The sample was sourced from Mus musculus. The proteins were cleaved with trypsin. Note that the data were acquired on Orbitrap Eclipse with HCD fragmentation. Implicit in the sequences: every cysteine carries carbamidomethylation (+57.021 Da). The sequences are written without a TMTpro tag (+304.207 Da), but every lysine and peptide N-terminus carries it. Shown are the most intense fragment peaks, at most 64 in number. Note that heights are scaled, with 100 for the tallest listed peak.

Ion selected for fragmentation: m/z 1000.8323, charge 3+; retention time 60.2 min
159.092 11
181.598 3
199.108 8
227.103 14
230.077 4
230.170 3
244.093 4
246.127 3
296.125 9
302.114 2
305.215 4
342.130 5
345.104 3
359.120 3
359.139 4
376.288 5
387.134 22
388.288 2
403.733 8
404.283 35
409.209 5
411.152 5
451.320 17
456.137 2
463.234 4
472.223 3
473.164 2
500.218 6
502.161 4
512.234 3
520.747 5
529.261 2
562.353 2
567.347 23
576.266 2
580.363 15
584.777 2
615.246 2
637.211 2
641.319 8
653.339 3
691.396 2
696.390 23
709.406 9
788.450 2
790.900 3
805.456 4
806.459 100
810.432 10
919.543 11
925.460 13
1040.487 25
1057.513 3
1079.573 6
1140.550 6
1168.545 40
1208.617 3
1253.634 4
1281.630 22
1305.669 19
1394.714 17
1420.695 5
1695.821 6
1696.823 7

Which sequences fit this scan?
1) VYENDDQLLWDPECLPEEK | confident, 99%

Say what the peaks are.
  159.092 immonium W
  199.108 int PE-CO
  227.103 int PE
  230.077 int ND
  244.093 int EN
  302.114 int WD
  305.215 tag ion
  342.130 int DPE
  345.104 int NDD
  359.120 int END
  376.288 a1
  387.134 int PEC
  403.733 y4 2+
  404.283 b1
  451.320 y1
  473.164 int NDDQ
  500.218 int PECL
  502.161 int DPEC
  562.353 y2-H2O
  567.347 b2
  580.363 y2
  653.339 y8 2+
  691.396 y3-H2O
  696.390 b3
  709.406 y3
  788.450 y4-H2O
  806.459 y4
  810.432 b4
  919.543 y5
  925.460 b5
  1040.487 b6
  1079.573 y6
  1140.550 a7
  1168.545 b7
  1208.617 y7
  1253.634 a8
  1281.630 b8
  1305.669 y8
  1394.714 b9
  1420.695 y9
  1695.821 b11
  1696.823 b11 iso1